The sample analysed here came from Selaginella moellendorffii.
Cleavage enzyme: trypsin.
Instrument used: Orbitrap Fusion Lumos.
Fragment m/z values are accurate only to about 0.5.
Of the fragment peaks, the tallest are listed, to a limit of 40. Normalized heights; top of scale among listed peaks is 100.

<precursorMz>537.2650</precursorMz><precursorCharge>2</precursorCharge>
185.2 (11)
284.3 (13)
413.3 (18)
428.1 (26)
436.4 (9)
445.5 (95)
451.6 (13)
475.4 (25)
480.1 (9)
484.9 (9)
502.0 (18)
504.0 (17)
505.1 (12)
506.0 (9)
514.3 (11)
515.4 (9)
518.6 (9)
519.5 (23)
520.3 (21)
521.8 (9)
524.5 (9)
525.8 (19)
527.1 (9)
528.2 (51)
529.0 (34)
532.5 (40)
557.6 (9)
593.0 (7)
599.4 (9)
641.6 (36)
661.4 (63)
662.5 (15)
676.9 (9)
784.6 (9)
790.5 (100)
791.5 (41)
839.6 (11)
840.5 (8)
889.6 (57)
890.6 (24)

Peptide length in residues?
The peptide is 10 residues long.

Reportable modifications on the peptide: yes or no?
No.

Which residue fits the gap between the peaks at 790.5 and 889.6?
The difference is 99.1, which corresponds to valine (V), residue mass 99.1.

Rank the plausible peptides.
1) ALVEEGGQDR, 0.99

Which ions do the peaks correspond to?
y4 at 475.4 | y5 at 532.5 | y6 at 661.4 | y7 at 790.5 | y8 at 889.6 | y8²⁺ at 445.5 | y9²⁺ at 502.0 | b2 at 185.2 | b3 at 284.3 | b4 at 413.3 | b6 at 599.4 | b8 at 784.6 | b5-H2O at 524.5 | parent-H2O²⁺ at 528.2 | y6 13C at 662.5 | y7 13C at 791.5 | y8 13C at 890.6